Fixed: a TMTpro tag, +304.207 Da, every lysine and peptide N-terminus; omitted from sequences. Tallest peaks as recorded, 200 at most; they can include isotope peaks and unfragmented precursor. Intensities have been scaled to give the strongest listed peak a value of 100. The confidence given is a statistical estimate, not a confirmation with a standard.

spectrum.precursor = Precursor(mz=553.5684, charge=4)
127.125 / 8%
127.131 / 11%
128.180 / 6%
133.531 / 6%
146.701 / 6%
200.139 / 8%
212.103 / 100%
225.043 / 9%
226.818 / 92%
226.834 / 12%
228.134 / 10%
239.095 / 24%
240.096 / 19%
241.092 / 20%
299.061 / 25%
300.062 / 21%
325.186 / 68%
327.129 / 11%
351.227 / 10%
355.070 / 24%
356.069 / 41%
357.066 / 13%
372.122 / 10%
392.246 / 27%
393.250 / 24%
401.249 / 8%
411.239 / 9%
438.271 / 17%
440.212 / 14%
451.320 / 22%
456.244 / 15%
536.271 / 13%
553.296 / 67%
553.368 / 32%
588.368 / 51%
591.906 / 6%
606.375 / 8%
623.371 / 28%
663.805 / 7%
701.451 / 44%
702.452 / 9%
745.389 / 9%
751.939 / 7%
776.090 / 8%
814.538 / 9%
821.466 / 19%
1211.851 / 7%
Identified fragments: 451.32 is y1 | 623.37 is y3 | 821.47 is y5 | 411.24 is y5²⁺ | 392.25 is b1 | 588.37 is b3 | 701.45 is b4 | 814.54 is b5 | 127.13 is reporter ion | 127.13 is reporter ion | 702.45 is b4+i
Peptide: SPVLLALDYNPTGDK
Match confidence: very strong, 99%
Could also be: none
Molecular formula: C88[13C]14H165N19[15N]4O30; Share of listed intensity explained: 23%; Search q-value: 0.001; Order not shown by the fragments: P2-V3, A6-N10, P11-T12, G13-D14

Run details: The proteins were cleaved with trypsin. What were the spectra measured on? Orbitrap Fusion Lumos.